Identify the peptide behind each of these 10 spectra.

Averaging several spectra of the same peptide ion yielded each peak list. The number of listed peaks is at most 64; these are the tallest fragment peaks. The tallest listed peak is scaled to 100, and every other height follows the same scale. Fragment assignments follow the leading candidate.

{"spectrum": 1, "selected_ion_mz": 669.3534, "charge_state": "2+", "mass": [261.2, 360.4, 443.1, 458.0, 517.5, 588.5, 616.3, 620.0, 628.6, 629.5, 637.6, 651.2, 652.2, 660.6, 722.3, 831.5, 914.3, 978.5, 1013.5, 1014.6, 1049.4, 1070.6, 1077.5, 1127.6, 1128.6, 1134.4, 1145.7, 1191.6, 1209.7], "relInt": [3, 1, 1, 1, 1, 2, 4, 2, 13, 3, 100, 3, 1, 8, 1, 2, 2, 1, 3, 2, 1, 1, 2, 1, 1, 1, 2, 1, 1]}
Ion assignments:
precursor-H2O++ 660.6
b5 616.3
y3 261.2
b7 831.5
b9 1077.5
b8 978.5
b11 1191.6
Peptide candidates: {"RFVNVTNM[Oxidation]VGGK": "highly likely"}
Formula: C57H96N18O17S
Residues the ladder does not order: R1-V5, T6-N7

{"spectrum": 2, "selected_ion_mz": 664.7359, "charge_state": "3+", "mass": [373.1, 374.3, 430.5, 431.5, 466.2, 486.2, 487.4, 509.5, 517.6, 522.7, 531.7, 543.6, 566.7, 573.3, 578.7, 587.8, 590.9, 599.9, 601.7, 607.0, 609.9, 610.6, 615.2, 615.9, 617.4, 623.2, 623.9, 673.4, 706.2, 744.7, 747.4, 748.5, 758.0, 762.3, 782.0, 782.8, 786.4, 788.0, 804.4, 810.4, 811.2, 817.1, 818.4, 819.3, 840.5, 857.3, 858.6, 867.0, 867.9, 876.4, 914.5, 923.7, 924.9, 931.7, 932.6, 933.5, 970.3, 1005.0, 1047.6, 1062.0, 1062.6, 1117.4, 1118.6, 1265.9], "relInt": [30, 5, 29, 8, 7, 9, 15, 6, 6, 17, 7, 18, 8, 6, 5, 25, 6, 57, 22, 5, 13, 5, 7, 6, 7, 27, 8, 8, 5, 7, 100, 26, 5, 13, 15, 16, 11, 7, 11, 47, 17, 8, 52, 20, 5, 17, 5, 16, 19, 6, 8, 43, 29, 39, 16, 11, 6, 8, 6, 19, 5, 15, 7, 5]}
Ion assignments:
y7 747.4
y8 818.4
b15++ 810.4
b17++ 923.7
y9 931.7
y3 373.1
y4 430.5
y7 iso1 748.5
b10++ 587.8
y8 iso1 819.3
y5 543.6
b16++ or y16++ 867.0
y9 iso1 932.6
b14++ 782.0
b4 486.2
b17-H2O++ or y9-NH3 914.5
y4 iso1 431.5
Peptide candidates: {"LFKPIFESVIAFGLGIIK": "almost certain"}
Formula: C100H158N20O22
Residues the ladder does not order: L1-P4, I5-V9, F12-G13

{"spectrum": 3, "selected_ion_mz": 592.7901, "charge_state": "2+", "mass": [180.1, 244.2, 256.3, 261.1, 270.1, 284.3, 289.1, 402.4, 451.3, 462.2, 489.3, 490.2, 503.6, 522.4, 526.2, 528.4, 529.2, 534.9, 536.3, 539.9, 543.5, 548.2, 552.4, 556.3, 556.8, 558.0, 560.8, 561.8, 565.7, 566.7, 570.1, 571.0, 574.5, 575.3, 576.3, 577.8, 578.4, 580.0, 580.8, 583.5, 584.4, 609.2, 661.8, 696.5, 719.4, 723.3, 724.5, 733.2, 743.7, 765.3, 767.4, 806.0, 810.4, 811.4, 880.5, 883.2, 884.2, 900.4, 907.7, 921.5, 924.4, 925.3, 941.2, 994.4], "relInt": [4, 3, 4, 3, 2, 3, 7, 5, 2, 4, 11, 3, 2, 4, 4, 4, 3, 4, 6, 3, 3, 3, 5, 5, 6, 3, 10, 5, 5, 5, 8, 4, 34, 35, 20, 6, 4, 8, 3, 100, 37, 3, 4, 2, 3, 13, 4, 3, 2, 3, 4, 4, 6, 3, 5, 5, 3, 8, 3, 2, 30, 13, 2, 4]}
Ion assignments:
precursor-H2O++ 583.5
y8 924.4
y5 576.3
y8 iso1 925.3
y6 723.3
y4 489.3
y2 289.1
y7 810.4
b4 462.2
y7 iso1 811.4
b2 261.1
b5 609.2
b7-H2O 765.3
y4 iso1 490.2
Peptide candidates: {"LM[Oxidation]NSFSSINR": "almost certain"}
Formula: C49H81N15O17S
Residues the ladder does not order: L1-M2, S7-I8, N9-R10

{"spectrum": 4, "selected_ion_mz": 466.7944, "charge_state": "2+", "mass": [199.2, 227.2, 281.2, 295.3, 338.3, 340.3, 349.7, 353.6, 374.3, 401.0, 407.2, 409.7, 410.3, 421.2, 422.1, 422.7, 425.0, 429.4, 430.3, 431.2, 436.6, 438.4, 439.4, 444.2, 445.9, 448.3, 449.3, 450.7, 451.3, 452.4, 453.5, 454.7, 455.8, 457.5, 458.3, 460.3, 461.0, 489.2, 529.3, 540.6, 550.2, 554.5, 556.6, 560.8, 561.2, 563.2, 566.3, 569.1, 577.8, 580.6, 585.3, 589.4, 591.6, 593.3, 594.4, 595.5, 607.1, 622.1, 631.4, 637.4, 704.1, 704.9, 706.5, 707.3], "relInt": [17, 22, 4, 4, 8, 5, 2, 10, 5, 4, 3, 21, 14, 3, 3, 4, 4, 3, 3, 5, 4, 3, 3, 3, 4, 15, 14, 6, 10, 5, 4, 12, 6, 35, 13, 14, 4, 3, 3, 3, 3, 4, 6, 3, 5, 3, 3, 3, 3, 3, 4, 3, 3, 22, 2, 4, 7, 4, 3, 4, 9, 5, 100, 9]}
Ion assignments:
y6 706.5
precursor-H2O++ 457.5
y5 593.3
b2 227.2
a2 199.2
y7++ 410.3
b3 340.3
y5 iso1 594.4
Peptide candidates: {"LILPSVYK": "highly likely"}
Formula: C46H77N9O11
Residues the ladder does not order: P4-K8

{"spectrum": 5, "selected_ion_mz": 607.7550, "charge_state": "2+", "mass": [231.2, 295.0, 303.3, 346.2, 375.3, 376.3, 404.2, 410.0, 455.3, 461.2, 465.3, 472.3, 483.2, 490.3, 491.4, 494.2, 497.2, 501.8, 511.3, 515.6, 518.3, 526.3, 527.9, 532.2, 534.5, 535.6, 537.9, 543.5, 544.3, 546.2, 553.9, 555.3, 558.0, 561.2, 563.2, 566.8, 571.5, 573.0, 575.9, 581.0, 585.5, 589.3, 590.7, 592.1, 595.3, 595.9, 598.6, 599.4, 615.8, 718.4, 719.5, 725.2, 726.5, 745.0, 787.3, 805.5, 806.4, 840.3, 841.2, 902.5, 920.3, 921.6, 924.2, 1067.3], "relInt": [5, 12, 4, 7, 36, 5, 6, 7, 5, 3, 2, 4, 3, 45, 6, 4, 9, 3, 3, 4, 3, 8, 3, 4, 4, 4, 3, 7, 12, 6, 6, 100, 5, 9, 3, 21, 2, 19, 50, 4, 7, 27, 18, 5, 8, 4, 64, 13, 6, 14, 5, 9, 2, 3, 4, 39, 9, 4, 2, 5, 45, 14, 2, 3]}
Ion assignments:
precursor-H2O++ 598.6
y4 490.3
y8 920.3
y7 805.5
y3 375.3
y6 718.4
b2 295.0
y7 iso1 806.4
b6 725.2
b4 497.2
b3 410.0
y4 iso1 491.4
y3 iso1 376.3
y8-H2O 902.5
y6 iso1 719.5
b7 840.3
y4-H2O 472.3
b7 iso1 841.2
Peptide candidates: {"M[Oxidation]M[Oxidation]DSIDDSIR": "almost certain"}
Formula: C46H79N13O21S2
Residues the ladder does not order: I5-D6, S8-R10

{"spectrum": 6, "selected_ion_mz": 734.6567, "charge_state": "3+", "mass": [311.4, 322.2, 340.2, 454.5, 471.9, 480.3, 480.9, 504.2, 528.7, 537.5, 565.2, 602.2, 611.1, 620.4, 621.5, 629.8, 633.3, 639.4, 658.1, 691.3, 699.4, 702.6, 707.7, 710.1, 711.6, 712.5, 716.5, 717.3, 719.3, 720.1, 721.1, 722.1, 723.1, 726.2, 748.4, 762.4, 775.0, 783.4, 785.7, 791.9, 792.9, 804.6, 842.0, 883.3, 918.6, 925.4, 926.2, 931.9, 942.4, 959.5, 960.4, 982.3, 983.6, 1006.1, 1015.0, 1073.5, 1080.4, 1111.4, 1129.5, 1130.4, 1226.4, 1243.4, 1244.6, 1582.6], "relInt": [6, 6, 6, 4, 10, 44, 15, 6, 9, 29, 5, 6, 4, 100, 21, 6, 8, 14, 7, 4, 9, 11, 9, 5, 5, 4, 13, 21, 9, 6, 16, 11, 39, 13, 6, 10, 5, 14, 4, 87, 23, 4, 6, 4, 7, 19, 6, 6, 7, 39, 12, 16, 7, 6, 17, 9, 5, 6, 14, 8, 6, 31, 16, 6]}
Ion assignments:
y5 620.4
b13++ 791.9
y8++ 480.3
y8 959.5
b10 1243.4
y9++ 537.5
y5 iso1 621.5
b7 925.4
b8 982.3
b10 iso1 1244.6
y12++ 721.1
y11++ 639.4
b9 1129.5
y8 iso1 960.4
b6 762.4
y9 1073.5
b5 633.3
b9 iso1 1130.4
y8-NH3 942.4
b16-H2O++ 931.9
y2 322.2
b4 504.2
y6 748.4
b9-H2O 1111.4
b13 1582.6
b9++ 565.2
y10++ 611.1
y13++ 785.7
Peptide candidates: {"M[Oxidation]QEVEEYGFNPNQPSNFR": "almost certain"}
Formula: C95H136N26O33S
Residues the ladder does not order: M1-V4, P11-N12, P14-N16, F17-R18

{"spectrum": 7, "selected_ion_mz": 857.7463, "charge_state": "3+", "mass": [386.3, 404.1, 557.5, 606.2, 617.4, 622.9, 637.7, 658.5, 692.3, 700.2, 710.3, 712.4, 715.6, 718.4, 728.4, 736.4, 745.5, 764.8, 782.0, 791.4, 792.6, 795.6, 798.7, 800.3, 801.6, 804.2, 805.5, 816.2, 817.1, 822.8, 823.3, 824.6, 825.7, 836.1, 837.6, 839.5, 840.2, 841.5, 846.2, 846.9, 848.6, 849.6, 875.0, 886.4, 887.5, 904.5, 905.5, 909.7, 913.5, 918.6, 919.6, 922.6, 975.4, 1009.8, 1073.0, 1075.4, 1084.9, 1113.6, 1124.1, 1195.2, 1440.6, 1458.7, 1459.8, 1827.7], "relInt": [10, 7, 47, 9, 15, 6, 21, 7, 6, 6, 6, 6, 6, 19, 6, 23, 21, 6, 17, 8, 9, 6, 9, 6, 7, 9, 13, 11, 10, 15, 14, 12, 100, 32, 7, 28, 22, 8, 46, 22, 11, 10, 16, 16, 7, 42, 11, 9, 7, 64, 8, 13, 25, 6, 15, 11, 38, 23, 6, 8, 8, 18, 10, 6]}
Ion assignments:
y15++ 825.7
y17++ 918.6
y10++ 557.5
b9-H2O 904.5
b21++ 1084.9
y18++ 975.4
b7 736.4
y10 1113.6
y11++ 637.7
y6 745.5
b7-H2O 718.4
b14 1458.7
y14++ 782.0
y16++ 875.0
y5 617.4
b9 922.6
b8-H2O 805.5
b9-H2O iso1 905.5
b17-H2O++ 848.6
y3-H2O 386.3
b14 iso1 1459.8
y17-H2O++ 909.7
b12++ 606.2
y7-NH3 841.5
b14-H2O 1440.6
y6-NH3 728.4
y13-H2O++ 715.6
Peptide candidates: {"SGTYTLLSVSDSSC[Carbamidomethyl]PGTIQNVEQK": "highly likely"}
Formula: C107H175N29O42S
Residues the ladder does not order: S1-L6, D11-S12, P15-I18, N20-V21, E22-K24

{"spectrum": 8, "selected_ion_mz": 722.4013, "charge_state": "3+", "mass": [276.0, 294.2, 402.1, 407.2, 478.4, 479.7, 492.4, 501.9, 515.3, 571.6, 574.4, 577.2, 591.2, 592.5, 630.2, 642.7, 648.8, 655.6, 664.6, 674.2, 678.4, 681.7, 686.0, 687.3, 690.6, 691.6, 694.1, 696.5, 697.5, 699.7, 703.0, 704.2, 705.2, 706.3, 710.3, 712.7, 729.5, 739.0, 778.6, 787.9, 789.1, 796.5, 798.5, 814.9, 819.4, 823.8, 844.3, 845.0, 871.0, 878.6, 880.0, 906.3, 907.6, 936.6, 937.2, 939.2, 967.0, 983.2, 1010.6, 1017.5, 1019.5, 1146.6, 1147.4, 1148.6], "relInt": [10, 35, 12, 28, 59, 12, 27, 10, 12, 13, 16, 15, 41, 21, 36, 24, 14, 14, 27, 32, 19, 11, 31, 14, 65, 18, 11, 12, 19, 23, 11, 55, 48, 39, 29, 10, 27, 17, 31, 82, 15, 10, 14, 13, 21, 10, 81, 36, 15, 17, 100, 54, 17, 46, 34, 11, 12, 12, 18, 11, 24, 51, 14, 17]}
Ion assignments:
b17++ 880.0
b15++ 787.9
b16++ 844.3
y6 690.6
y4 478.4
y8 906.3
b11 1146.6
b18++ 936.6
y5 591.2
b12++ 630.2
y2 294.2
b13++ 674.2
y3 407.2
b14-H2O++ 729.5
y9 1019.5
y7 819.4
y6 iso1 691.6
y10 1148.6
b17-H2O++ 871.0
y11++ 648.8
b11 iso1 1147.4
y15++ 798.5
b10 1017.5
Peptide candidates: {"LPVFIGADGFELSEVIAIFK": "almost certain"}
Formula: C105H161N21O28
Residues the ladder does not order: L1-I5, G6-G9, F19-K20

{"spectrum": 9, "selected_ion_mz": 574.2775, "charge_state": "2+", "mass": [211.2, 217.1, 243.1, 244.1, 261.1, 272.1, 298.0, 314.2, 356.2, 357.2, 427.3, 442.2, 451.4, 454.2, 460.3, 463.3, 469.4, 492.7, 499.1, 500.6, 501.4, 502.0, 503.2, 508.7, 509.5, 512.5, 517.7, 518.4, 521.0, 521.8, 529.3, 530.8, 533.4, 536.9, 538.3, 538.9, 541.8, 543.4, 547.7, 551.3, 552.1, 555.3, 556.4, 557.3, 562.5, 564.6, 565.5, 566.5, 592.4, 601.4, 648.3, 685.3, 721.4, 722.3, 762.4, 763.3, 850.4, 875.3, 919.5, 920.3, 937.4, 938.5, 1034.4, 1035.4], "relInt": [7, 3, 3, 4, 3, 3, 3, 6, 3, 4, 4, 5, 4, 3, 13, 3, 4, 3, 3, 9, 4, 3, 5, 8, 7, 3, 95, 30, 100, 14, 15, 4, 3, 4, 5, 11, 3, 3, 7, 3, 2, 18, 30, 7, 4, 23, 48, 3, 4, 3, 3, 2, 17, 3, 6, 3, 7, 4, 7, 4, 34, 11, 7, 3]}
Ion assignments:
y9++ 517.7
precursor-H2O++ 565.5
y8 937.4
b5 556.4
y6 721.4
y8-H2O++ 460.3
y8 iso1 938.5
b2 211.2
b5 iso1 557.3
y9 1034.4
y8-H2O 919.5
y7 850.4
b5-H2O 538.3
y5 592.4
b4 427.3
y4 463.3
y9 iso1 1035.4
y6 iso1 722.3
b6 685.3
Peptide candidates: {"LPSEEENTTK": "almost certain"}
Formula: C47H78N12O21
Residues the ladder does not order: N7-K10

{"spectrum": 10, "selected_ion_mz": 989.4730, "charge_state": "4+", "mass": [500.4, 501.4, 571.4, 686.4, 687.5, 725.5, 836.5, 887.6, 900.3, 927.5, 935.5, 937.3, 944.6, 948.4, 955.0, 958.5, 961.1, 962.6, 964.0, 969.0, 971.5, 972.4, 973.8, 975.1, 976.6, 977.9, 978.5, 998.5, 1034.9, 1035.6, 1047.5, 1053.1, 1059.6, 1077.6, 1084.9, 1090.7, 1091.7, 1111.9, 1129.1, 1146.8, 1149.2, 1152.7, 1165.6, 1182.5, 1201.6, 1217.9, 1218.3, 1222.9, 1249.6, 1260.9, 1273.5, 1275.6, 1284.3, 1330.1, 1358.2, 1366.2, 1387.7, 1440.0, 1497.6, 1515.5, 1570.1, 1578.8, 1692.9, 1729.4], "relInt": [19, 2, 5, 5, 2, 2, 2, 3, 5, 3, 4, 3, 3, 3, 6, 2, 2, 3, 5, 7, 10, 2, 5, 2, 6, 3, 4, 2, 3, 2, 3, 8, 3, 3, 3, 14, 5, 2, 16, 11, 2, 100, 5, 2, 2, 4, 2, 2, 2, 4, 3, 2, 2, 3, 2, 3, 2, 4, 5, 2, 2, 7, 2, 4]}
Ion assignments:
b32+++ 1152.7
y4 500.4
b29++ 1578.8
y6 686.4
y5 571.4
b18++ 935.5
b27++ 1440.0
y8 962.6
y9 1077.6
y9-H2O 1059.6
b26++ 1366.2
y4 iso1 501.4
b31++ 1692.9
y6 iso1 687.5
Peptide candidates: {"IVTVDQAYSQHGIGSEIAAQIM[Oxidation]ESDAFDYLDAPVER": "highly likely"}
Formula: C172H264N44O61S
Residues the ladder does not order: I1-A18, A19-A26, P33-R36

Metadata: Sample origin: Schizosaccharomyces pombe. Dissociation method: CID. Fragment tolerance: 0.5 m/z.